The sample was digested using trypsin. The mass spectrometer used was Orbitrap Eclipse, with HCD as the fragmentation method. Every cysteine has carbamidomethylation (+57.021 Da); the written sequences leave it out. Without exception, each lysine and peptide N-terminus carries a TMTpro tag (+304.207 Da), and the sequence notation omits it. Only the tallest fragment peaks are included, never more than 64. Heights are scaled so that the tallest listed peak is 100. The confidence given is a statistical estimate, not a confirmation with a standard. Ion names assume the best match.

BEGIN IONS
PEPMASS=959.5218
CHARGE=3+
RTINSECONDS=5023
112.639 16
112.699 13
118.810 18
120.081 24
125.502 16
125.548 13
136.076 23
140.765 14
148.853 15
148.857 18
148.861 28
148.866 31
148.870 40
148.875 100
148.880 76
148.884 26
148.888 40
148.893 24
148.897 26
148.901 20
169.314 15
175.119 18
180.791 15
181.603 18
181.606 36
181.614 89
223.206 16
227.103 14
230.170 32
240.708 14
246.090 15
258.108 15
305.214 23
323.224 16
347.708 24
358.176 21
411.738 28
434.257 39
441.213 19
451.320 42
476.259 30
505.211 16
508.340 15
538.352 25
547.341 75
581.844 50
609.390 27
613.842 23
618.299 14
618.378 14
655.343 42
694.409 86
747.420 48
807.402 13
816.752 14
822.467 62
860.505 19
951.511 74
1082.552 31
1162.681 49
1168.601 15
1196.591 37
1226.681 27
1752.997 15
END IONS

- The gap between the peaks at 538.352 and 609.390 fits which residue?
  The difference is 71.038, which corresponds to alanine (A), residue mass 71.037.

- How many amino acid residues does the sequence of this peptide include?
  19 amino acid residues.

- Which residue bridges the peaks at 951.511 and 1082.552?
  The gap comes to 131.041. The residue that fits is methionine (M), residue mass 131.040.

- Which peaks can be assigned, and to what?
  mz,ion
451.320,y(1)
538.352,y(2)
609.390,y(3)
1226.681,y(8)
613.842,y(8)(2+)
434.257,b(1)
547.341,b(2)
694.409,b(3)
822.467,b(4)
951.511,b(5)
1082.552,b(6)
1196.591,b(7)
1162.681,y(8)-CH4SO
581.844,y(8)-CH4SO(2+)
1168.601,a(7)
358.176,int(PPY)
505.211,int(PPYM[Oxidation])
618.299,int(PPYM[Oxidation]I)
120.081,imm(F)
136.076,imm(Y)
305.214,tag ion

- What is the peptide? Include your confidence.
  ELFQEMNIELVPPYM[Oxidation]IASK
Posterior probability: 0.99
Close rivals: none close